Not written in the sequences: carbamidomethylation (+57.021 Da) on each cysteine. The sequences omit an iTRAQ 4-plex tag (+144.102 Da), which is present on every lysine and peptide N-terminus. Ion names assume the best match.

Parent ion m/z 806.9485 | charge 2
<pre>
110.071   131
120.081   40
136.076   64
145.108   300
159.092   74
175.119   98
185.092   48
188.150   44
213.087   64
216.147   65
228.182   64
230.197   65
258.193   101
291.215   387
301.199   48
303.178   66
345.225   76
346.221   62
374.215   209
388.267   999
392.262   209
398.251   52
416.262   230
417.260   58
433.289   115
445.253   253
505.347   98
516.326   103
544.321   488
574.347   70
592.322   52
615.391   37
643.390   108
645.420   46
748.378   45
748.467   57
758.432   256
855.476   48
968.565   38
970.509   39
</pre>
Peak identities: 291.215: y1; 388.267: y2; 574.347: y3; 758.432: y5; 970.509: y7; 258.193: b1; 345.225: b2; 416.262: b3; 544.321: b4; 643.390: b5; 855.476: b7; 398.251: b3-H2O; 230.197: a1; 516.326: a4; 615.391: a5; 185.092: int. PS; 213.087: int. PD; 159.092: imm W; 145.108: tag ion
Likeliest peptide: ISAQVPDPSWPK (very strong)
Mass error: -2.5 ppm
Bonds covered: 9 of 11
Protein match: Actin-like 11 (Actl11, Q9D5V1)
Position in protein: 555-566
Neutral mass: 1611.882 Da
Stretches of unproven order: P6-D7, P8-S9

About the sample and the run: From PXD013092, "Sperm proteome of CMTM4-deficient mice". Material from Mus musculus was analysed. Sample conditions: material: sperm; itraq mix: Cmtm4 knockout and wild type. Proteins were subjected to digestion with trypsin. Tandem mass spectra were obtained on Q Exactive.